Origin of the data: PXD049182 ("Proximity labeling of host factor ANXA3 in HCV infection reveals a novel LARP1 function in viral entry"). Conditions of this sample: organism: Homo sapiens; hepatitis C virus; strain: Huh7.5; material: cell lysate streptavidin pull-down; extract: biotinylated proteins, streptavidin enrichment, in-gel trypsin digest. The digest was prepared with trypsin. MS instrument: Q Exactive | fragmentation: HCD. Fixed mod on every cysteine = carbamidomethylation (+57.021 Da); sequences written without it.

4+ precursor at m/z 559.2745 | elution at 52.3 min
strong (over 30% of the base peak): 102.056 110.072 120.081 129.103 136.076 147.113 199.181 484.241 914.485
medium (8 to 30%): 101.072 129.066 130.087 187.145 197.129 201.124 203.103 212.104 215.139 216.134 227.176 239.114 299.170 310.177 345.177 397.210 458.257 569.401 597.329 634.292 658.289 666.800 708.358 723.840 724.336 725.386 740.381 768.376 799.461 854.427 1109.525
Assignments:
m/z 101.07: imm(Q)
m/z 102.06: imm(E)
m/z 129.10: y1-H2O
m/z 130.09: y1-NH3
m/z 136.08: imm(Y)
m/z 147.11: y1
m/z 216.13: b2
m/z 299.17: y5(2+)
m/z 310.18: y2
m/z 345.18: b3
m/z 397.21: y3
m/z 458.26: b4
m/z 484.24: y4
m/z 597.33: y5
m/z 634.29: b11(2+)
m/z 658.29: y11-NH3(2+)
m/z 666.80: y11(2+)
m/z 708.36: y6-NH3
m/z 725.39: y6
m/z 854.43: y7
Match: SKELTTEIDNNIEQISSYK plus a sodium ion in place of a proton (+21.982 Da), site not determined, probability 90%
Protein: Keratin, type I cytoskeletal 10 (KRT10, P13645); Position in protein: 344-362